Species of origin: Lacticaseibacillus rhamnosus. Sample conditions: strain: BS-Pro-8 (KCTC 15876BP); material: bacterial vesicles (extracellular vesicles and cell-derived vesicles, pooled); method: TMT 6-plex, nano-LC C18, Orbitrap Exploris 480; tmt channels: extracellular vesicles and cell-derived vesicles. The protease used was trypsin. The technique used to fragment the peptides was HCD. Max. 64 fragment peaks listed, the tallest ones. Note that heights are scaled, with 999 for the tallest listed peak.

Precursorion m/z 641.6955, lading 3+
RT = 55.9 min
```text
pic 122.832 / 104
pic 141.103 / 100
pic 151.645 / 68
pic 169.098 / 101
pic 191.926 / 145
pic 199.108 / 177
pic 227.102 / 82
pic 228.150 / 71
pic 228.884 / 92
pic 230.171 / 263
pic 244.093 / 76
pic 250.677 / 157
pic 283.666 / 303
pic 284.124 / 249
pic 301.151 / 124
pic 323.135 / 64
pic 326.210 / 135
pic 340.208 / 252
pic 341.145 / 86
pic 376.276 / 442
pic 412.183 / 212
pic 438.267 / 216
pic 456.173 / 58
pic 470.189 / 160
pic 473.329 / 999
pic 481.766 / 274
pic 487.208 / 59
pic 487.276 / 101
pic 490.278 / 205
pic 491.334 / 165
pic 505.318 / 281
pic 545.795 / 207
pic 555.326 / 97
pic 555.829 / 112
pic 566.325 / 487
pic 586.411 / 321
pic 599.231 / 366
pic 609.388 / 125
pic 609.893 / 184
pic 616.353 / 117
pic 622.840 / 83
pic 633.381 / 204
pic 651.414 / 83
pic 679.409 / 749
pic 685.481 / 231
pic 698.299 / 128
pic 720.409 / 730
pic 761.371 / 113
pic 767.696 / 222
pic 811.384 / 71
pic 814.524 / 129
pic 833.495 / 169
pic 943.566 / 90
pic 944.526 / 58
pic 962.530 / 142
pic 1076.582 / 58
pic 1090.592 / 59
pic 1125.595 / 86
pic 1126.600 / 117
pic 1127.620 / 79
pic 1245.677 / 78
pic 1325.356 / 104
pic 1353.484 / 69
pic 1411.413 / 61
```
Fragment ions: 376.276 (y1), 505.318 (y2), 633.381 (y3), 720.409 (y4), 833.495 (y5), 1076.582 (y7), 622.840 (y9++), 438.267 (b2), 566.325 (b3), 283.666 (b3++), 679.409 (b4), 340.208 (b4++), 962.530 (b7), 481.766 (b7++), 1090.592 (b8), 545.795 (b8++), 616.353 (y3-NH3), 944.526 (b7-H2O), 651.414 (a4), 141.103 (internal PA-CO), 169.098 (internal PA), 244.093 (internal DQ), 284.124 (internal PAD), 412.183 (internal PADQ), 230.171 (whole tag)
Interpretation: (tmt)-AHQLPADQLSQEK(tmt)
How sure: 99%
Close rivals: nothing close
Mods: a TMT 6/10/11-plex tag on the N-terminus and a TMT 6/10/11-plex tag on K13; Chemical formula: C78[13C]8H141N21[15N]2O26; Error: +1.0 ppm; Bonds covered: 10 of 12; Measured neutral mass: 1922.065 Da; Order not fixed by the main ion series: A1-H2, P5-A6